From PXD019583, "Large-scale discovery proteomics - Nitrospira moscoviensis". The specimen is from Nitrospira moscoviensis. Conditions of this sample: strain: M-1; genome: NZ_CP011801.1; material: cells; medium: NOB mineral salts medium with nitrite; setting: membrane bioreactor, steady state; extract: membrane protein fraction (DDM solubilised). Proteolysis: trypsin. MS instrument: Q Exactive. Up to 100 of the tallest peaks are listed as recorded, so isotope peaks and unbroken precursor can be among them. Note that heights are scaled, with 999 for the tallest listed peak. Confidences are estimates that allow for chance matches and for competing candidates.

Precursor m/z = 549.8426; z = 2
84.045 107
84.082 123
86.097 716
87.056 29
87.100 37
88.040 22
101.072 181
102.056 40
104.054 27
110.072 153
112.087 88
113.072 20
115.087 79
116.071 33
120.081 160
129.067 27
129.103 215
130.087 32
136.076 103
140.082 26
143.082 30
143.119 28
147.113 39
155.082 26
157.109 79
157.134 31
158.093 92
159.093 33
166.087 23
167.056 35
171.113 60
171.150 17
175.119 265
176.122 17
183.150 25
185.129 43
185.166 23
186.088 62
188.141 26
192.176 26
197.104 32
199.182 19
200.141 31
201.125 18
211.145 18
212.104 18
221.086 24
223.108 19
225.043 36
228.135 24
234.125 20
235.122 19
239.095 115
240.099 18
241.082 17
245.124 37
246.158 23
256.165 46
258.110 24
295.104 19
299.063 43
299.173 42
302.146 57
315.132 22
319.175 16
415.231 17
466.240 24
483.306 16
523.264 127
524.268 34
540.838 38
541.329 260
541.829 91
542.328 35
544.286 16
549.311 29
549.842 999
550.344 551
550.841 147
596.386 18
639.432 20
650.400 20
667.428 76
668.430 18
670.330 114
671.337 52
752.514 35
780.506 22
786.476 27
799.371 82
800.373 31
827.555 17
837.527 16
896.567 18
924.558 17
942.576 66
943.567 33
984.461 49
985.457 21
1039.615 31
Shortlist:
- RGVGLLAIGSR, probability 99%
Calculated monoisotopic mass: 1097.6669 Da | Error: +3.4 ppm | Matched intensity: 55% | Bond coverage: 8 of 10 | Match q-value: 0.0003 | Species: Nitrospira moscoviensis | Observed mass: 1097.671 Da | Stretches of unproven order: G2-V3, G4-L5
Peak annotations: imm. L/I at 86.097, imm. L/I M+1 at 87.100, imm. R-NH3 at 112.087, y1-H2O at 157.109, y1-NH3 at 158.093, y1 at 175.119, y1 M+1 at 176.122, b2-NH3 at 197.104, y2-NH3 at 245.124, y3-NH3 at 302.146, y3 at 319.175, y4-NH3 at 415.231, b5 at 483.306, precursor-H2O++ at 540.838, precursor-NH3++ at 541.329, precursor-NH3++ M+1 at 541.829, precursor-NH3++ M+2 at 542.328, precursor++ at 549.842, precursor++ M+1 at 550.344, precursor++ M+2 at 550.841, b6 at 596.386, a7 at 639.432, b7-NH3 at 650.400, b7 at 667.428, b7 M+1 at 668.430, a8 at 752.514, b8 at 780.506, y8 at 786.476, b9 at 837.527, a10 at 896.567, b10 at 924.558, y10 at 942.576
Likely co-fragmented peptide: LGQEFGGYAR/2 at m/z 549.27, with b2 at 171.113, y2 at 246.158, b3 at 299.173, y4 at 466.240, y5 at 523.264, y6 at 670.330, y7 at 799.371